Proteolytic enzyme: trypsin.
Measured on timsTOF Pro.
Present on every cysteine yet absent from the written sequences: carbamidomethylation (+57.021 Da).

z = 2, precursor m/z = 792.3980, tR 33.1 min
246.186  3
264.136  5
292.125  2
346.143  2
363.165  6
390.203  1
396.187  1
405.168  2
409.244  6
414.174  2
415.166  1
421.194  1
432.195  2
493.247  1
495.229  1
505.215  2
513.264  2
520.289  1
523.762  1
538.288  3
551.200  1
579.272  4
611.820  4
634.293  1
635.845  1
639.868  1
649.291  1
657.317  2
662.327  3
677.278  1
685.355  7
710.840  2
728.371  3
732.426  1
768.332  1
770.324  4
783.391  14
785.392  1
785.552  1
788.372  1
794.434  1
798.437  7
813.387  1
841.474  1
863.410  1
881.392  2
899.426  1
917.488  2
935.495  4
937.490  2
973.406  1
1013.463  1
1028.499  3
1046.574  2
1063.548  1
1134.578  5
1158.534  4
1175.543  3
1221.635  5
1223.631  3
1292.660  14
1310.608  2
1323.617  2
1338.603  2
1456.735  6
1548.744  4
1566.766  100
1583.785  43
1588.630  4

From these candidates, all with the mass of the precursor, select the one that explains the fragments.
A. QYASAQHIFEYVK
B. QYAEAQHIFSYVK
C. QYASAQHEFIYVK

A (QYASAQHIFEYVK). The number of matched b and y ions is 18 for A, 9 for B and 14 for C.

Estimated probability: 99%
Interpreted peaks: 246.19 [y(2)] | 264.14 [a(2)] | 292.13 [b(2)] | 346.14 [b(3)-NH3] | 363.17 [b(3)] | 390.20 [internal IFE] | 409.24 [y(3)] | 432.20 [b(4)-H2O] | 523.76 [b(9)++] | 538.29 [y(4)] | 579.27 [b(10)-H2O++] | 649.29 [b(6)] | 685.36 [y(5)] | 710.84 [b(12)-NH3++] | 728.37 [y(12)++] | 768.33 [b(7)-H2O] | 783.39 [precursor-H2O++] | 798.44 [y(6)] | 899.43 [b(8)] | 917.49 [y(7)-H2O] | 935.50 [y(7)] | 1028.50 [b(9)-H2O] | 1063.55 [y(8)] | 1134.58 [y(9)] | 1158.53 [b(10)-NH3] | 1175.54 [b(10)] | 1221.64 [y(10)] | 1292.66 [y(11)] | 1310.61 [a(11)] | 1338.60 [b(11)] | 1583.79 [precursor]